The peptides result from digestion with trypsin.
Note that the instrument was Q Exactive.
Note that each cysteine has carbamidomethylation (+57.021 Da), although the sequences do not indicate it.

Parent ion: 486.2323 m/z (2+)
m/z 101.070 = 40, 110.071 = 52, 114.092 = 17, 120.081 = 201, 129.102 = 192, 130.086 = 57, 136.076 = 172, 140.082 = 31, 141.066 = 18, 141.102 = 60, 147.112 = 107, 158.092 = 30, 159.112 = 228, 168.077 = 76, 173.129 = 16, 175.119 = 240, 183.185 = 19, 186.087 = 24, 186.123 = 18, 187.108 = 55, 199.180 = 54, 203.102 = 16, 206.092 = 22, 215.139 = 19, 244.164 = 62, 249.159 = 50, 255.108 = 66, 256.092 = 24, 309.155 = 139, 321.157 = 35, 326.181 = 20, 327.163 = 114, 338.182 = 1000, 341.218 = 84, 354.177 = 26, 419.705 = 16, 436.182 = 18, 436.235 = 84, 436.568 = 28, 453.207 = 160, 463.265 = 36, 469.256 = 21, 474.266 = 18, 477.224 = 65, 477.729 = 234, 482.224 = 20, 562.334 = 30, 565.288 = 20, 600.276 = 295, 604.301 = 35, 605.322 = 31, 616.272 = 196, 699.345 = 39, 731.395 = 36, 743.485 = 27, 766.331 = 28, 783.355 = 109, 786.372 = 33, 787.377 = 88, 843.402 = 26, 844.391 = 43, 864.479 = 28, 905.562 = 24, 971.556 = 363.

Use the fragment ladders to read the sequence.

Precursor m/z 486.2323 at 2+ works out to 970.450 Da neutral mass.

y-ion ladder, read starting at the C-terminus, from H2O plus a proton (19.018):
y1 175.119: +156.101 = R
y2 338.182: +163.063 = Y
y3 453.207: +115.025 = D
y4 600.276: +147.069 = F
y5 699.345: +99.069 = V
y6 786.372: +87.027 = S
y7 843.402: +57.030 = G
The gap from the last y ion to the whole peptide (MH+) is 128.06, which corresponds to Q

It matches QGSVFDYR, which is 970.451 Da by calculation.

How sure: near certain, 99%
What each peak is: 338.182 = y2, 600.276 = y4, 175.119 = y1, 159.112 = int. SV-CO, 120.081 = F immonium, 616.272 = b6-H2O, 136.076 = Y immonium, 453.207 = y3, 168.077 = b2-H2O, 255.108 = b3-H2O, 477.224 = precursor-H2O++, 187.108 = int. SV, 101.070 = a1, 699.345 = y5, 321.157 = y2-NH3, 786.372 = y6, 158.092 = a2, 354.177 = b4-H2O, 843.402 = y7, 186.087 = b2, 256.092 = b3-NH3, 436.182 = y3-NH3